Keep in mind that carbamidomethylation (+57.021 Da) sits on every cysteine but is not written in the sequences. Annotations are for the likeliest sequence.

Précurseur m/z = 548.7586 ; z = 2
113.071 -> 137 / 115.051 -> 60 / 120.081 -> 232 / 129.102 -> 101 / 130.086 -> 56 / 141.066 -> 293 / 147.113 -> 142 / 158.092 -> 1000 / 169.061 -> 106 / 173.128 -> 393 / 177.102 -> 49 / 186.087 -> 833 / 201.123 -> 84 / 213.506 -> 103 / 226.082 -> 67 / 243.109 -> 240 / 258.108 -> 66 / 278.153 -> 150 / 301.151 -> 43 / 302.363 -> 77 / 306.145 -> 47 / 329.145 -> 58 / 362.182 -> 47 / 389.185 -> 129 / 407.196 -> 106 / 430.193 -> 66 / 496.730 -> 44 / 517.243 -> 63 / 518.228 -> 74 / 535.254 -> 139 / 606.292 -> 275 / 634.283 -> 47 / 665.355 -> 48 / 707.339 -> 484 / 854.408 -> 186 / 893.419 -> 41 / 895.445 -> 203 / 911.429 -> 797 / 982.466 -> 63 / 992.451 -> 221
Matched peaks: 147.113 y1; 278.153 y2; 407.196 y3; 535.254 y4; 606.292 y5; 707.339 y6; 854.408 y7; 911.429 y8; 982.466 y9; 186.087 b2; 243.109 b3; 129.102 y1-H2O; 130.086 y1-NH3; 389.185 y3-H2O; 517.243 y4-H2O; 518.228 y4-NH3; 893.419 y8-H2O; 169.061 b2-NH3; 226.082 b3-NH3; 158.092 a2; 258.108 int(QE); 301.151 int(TAQ); 306.145 int(GFT); 329.145 int(AQE); 430.193 int(TAQE); 120.081 Imm-F
Proposed sequence: NAGFTAQEMK
Assignment confidence: 0.99
Modified residues: none
Monoisotopic mass: 1095.5019 Da
Mass error: +0.7 ppm
Intensity explained: 76%
Bond coverage: 9 of 9
Precursor neutral mass: 1095.503 Da
Stretches of unproven order: none

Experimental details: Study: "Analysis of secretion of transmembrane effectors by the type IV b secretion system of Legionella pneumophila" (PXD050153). Organism of origin: Legionella pneumophila. The digest was prepared with trypsin. Acquired on Q Exactive with HCD.